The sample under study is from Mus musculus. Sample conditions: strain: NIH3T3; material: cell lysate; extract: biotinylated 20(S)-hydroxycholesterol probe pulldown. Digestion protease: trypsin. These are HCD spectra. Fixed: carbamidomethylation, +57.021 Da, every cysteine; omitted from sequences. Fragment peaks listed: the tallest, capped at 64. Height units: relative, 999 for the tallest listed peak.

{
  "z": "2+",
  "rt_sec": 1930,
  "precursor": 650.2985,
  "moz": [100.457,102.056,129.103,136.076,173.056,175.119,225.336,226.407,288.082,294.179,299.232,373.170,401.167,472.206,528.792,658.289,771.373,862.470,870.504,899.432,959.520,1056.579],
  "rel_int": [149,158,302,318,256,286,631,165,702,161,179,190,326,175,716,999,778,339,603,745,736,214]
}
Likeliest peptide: [Carbamyl]-EDLQLWCHR
Reliability: highly likely
Modified residues: carbamylation on the N-terminus
Molecular formula: C55H82N18O17S
Calculated mass: 1298.5826 Da
Precursor mass error: -0.1 ppm
Explained intensity: 51%
Organism: Mus musculus
Observed mass: 1298.582 Da
Order not shown by the fragments: C7-H8
Identified fragments: 102.06 imm E, 173.06 b1, 175.12 y1, 288.08 b2, 373.17 a3, 401.17 b3, 472.21 y3, 658.29 y4, 771.37 y5, 899.43 y6